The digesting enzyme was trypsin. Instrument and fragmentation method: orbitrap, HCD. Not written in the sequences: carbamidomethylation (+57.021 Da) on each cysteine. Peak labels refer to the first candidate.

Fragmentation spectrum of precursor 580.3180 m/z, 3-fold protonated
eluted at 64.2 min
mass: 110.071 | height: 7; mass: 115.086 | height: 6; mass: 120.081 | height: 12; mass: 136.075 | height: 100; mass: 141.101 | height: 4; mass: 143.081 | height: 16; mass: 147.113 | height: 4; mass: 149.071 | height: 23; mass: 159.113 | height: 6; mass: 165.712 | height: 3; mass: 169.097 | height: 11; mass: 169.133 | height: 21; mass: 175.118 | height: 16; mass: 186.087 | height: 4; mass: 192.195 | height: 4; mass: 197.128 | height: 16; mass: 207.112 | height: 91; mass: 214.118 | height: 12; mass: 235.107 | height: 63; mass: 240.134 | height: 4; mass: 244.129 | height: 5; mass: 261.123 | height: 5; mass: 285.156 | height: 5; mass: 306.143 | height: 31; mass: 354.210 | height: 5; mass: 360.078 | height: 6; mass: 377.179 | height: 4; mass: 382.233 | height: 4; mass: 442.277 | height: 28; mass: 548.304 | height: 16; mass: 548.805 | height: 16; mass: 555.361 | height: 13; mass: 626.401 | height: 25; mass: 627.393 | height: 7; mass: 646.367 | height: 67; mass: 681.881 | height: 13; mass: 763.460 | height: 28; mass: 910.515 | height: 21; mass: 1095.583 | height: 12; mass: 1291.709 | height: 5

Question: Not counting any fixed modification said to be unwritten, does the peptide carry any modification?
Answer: No.

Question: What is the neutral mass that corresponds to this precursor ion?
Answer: Subtract 1.00728 from the m/z and multiply the result by 3: 1737.932 Da.

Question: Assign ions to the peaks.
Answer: 175.118 (y1) | 442.277 (y4) | 555.361 (y5) | 626.401 (y6) | 763.460 (y7) | 382.233 (y7++) | 910.515 (y8) | 548.304 (y10++) | 1291.709 (y12) | 646.367 (y12++) | 681.881 (y13++) | 235.107 (b2) | 306.143 (b3) | 377.179 (b4) | 207.112 (a2) | 115.086 (internal-AA-CO) | 141.101 (internal-AP-CO) | 143.081 (internal-AA) | 169.097 (internal-AP) | 169.133 (internal-PV-CO) | 186.087 (internal-GQ) | 197.128 (internal-PV) | 214.118 (internal-AAA) | 240.134 (internal-AAP) | 285.156 (internal-VGQ) | 110.071 (Imm-H) | 120.081 (Imm-F) | 136.075 (Imm-Y) | 548.805 (y10++ M+1)

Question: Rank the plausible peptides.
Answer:
#1 AYAAAPVGQFHALPVAR, 99%

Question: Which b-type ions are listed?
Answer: b2, b3 and b4.

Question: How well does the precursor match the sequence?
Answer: The expected m/z is 580.3178, making the error +0.4 ppm.

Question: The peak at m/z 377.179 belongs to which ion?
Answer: The ion observed at m/z 377.179 is b4. It represents the first 4 residues (AYAA), charge 1+.

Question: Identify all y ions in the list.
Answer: y1, y4, y5, y6, y7, y8, y10, y12 and y13.